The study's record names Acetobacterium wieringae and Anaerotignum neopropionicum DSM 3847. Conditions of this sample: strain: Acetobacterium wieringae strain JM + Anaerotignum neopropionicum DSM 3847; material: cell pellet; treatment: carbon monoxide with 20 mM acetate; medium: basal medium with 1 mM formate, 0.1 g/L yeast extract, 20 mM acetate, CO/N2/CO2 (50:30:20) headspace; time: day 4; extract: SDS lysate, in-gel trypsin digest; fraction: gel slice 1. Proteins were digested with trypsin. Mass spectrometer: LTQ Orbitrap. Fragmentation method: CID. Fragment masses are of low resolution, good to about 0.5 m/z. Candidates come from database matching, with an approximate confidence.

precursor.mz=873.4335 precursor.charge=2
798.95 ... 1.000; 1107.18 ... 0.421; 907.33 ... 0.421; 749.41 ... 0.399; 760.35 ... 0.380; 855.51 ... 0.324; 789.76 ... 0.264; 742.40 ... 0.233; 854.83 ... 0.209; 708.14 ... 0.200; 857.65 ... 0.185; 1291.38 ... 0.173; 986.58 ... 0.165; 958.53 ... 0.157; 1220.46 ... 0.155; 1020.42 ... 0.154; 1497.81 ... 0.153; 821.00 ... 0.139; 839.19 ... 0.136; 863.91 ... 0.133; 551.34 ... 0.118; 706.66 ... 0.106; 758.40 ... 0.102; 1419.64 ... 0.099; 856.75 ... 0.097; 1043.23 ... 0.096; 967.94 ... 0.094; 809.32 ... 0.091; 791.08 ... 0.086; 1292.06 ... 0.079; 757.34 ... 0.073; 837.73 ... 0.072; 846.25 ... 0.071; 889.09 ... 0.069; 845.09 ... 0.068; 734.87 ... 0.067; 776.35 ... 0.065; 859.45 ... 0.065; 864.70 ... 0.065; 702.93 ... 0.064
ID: ALAAQALSIFGDHSDVM
Confidence: 0.99
Other possibilities: n/a
Calculated monoisotopic mass: 1744.8454 Da | Share of listed intensity explained: 56% | From protein: Pyruvate:ferredoxin oxidoreductase (nifJ_3, A0A136WEC6) | Organism: Anaerotignum neopropionicum | Measured neutral mass: 1744.852 Da | Order not fixed by the main ion series: L2-A4, G11-D15
Fragment matches:
760.35 → y7
907.33 → y8
1020.42 → y9
1107.18 → y10
1220.46 → y11
1291.38 → y12
1419.64 → y13
837.73 → y16 2+
986.58 → b10
1497.81 → b15
749.41 → b15 2+
798.95 → b16 2+
742.40 → y7-H2O
958.53 → a10